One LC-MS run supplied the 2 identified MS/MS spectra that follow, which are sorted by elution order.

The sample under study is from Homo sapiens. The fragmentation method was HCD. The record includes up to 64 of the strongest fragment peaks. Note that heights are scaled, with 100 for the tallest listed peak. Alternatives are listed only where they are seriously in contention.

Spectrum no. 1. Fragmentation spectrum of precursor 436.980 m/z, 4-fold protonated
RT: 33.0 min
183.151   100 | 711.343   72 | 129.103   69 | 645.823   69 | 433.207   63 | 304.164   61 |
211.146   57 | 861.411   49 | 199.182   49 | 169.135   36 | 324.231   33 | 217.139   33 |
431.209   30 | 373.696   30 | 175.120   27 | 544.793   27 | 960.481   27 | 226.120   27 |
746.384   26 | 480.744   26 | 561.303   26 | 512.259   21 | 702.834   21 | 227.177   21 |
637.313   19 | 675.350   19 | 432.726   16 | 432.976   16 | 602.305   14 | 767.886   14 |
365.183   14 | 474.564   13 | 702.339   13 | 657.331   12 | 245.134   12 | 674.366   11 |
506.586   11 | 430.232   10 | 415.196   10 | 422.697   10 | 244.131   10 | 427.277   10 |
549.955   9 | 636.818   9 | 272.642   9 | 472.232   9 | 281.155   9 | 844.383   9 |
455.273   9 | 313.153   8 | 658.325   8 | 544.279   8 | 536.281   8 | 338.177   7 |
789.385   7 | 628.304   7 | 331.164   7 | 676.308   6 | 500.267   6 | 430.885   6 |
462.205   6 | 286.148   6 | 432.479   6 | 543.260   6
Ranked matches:
1. PLLMSDKVDANKEER, 0.99
Peak identities:
y1 +R 175.12
y2 +E 304.16
y3 +E 433.21
y4 +K 561.30
y4^2+ 281.16
y5 +N 675.35
y5^2+ 338.18
y6 +A 746.38
y6^2+ 373.70
y7 +D 861.41
y7^2+ 431.21
y8 +V 960.48
y8^2+ 480.74
y9^2+ +K 544.79
y10^2+ +D 602.31
y11^2+ +S 645.82
y11^3+ 430.89
y12^2+ +M 711.34
y12^3+ 474.56
y13^2+ +L 767.89
y13^3+ 512.26
y14^3+ +L 549.96
b2 +PL 211.15
b3 +L 324.23
b4 +M 455.27
b6 +SD 657.33
b9^2+ +KVD 500.27
y3-18 415.20
y4-17 544.28
y4-17^2+ 272.64
y5-17 658.33
y6-17^2+ 365.18
y7-17 844.38
y7-17^2+ 422.70
y8-17^2+ 472.23
y9-17^2+ 536.28
y11-18^2+ 636.82
y11-17^2+ 637.31
y12-18^2+ 702.34
y12-17^2+ 702.83
a2 183.15
a4 427.28
p-18^4+ 432.48
p-17^4+ 432.73
internal LL-28 199.18
internal LM-28 217.14
internal LL 227.18
internal DK 244.13
internal LM 245.13
internal SDK-18 313.15
internal SDK 331.16
internal SDKV 430.23
internal MSDK 462.21
p-17^4+ M+1 432.98

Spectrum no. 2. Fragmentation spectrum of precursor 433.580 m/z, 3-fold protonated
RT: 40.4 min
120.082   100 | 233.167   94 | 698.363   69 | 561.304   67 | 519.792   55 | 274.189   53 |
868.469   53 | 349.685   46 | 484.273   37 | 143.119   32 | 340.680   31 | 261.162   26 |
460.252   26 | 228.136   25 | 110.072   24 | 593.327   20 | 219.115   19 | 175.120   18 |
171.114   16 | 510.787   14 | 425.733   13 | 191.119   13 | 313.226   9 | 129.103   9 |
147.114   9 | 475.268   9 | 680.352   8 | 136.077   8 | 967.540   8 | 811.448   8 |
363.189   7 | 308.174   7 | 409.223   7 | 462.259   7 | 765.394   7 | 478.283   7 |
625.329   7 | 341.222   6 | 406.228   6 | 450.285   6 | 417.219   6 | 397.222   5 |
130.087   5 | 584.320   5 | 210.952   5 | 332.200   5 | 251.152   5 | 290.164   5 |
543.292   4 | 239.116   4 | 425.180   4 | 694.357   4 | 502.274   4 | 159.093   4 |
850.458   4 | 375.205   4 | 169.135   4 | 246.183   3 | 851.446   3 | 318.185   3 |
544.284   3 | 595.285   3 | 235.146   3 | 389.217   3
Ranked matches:
1. LFAVGLHTGEVR, 0.99
Peak identities:
y1 +R 175.12
y2 +V 274.19
y4 +GE 460.25
y5 +T 561.30
y6 +H 698.36
y6^2+ 349.69
y7 +L 811.45
y7^2+ 406.23
y8 +G 868.47
y9 +V 967.54
y9^2+ 484.27
y10^2+ +A 519.79
y11^2+ +F 593.33
b2 +LF 261.16
b3 +A 332.20
y5-18 543.29
y6-18 680.35
y6-18^2+ 340.68
y7-18^2+ 397.22
y8-18 850.46
y8-17 851.45
y8-18^2+ 425.73
y9-18^2+ 475.27
y10-18^2+ 510.79
y11-18^2+ 584.32
a2 233.17
internal AV-28 143.12
internal AV 171.11
internal FA-28 191.12
internal FA 219.12
internal AVG 228.14
internal HT 239.12
internal LH 251.15
internal GLH 308.17
internal FAV 318.19
internal AVGL 341.22
internal FAVG 375.21
internal GLHT 409.22
internal HTGE 425.18
immonium H 110.07
immonium F 120.08